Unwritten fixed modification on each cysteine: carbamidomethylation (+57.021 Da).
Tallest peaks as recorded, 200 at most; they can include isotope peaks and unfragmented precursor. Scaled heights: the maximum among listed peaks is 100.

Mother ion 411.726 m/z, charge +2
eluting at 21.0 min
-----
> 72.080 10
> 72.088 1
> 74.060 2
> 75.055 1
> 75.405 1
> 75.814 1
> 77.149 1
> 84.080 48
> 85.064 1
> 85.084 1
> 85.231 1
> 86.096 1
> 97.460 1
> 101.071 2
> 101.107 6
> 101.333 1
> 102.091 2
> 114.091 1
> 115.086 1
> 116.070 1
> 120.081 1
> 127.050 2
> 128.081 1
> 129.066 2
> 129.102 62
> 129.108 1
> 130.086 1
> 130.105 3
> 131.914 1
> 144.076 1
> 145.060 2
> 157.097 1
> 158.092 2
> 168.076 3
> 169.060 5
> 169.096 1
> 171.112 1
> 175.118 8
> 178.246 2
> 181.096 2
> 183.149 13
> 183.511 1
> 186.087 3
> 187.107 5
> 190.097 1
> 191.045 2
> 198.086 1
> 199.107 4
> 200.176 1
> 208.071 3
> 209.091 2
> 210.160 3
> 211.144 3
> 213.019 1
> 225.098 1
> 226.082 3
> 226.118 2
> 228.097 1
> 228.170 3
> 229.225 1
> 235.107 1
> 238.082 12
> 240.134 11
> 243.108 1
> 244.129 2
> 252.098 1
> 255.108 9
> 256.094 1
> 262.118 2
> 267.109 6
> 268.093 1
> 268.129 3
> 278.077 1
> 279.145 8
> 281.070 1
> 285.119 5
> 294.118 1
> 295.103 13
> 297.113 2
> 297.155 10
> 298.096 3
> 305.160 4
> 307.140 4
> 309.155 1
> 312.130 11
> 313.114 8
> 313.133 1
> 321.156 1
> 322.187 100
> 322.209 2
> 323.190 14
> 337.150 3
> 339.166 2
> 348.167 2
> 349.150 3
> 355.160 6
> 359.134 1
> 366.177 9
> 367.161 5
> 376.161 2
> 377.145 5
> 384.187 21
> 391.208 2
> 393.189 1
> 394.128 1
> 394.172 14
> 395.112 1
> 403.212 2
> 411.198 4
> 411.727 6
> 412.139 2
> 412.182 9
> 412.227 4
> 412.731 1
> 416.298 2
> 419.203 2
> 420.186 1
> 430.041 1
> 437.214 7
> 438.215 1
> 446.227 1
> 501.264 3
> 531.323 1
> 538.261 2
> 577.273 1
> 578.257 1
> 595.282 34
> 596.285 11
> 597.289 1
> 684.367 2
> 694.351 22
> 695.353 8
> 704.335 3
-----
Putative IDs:
- KVGTDFR (almost certain, 99%)
Chemical formula: C36H59N11O11
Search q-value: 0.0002
Precursor neutral mass: 821.437 Da
Peak labels: 72.080 immonium V | 74.060 immonium T | 84.080 immonium K-NH3 | 85.084 immonium K-NH3 isotope | 101.107 a1 | 120.081 immonium F | 158.092 y1-NH3 | 175.118 y1 | 200.176 a2 | 210.160 b2-H2O | 211.144 b2-NH3 | 228.170 b2 | 305.160 y2-NH3 | 322.187 y2 | 323.190 y2 isotope | 339.166 y6-NH3++ | 403.212 prec-NH3++ | 411.727 prec++ | 412.227 prec++ isotope | 412.731 prec++ 2nd isotope | 419.203 y3-H2O | 420.186 y3-NH3 | 437.214 y3 | 438.215 y3 isotope | 501.264 b5 | 538.261 y4 | 577.273 y5-H2O | 578.257 y5-NH3 | 595.282 y5 | 596.285 y5 isotope | 597.289 y5 2nd isotope | 694.351 y6 | 695.353 y6 isotope

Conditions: Species sampled: Prevotella intermedia ATCC 25611 = DSM 20706. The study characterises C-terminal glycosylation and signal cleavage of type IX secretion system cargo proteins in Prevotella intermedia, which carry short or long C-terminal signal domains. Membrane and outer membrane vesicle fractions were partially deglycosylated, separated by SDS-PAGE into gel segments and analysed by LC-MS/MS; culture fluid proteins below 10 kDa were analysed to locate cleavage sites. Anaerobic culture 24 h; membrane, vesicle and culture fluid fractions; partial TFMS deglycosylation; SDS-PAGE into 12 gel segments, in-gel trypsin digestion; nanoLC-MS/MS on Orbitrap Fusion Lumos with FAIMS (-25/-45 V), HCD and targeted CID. Conditions of this sample: strain: ATCC 25611; medium: brain-heart infusion and tryptic soy broth with hemin, vitamin K and cysteine; time: 24 h growth. Proteolysis was carried out with trypsin. Which instrument and fragmentation? Orbitrap Fusion Lumos and HCD.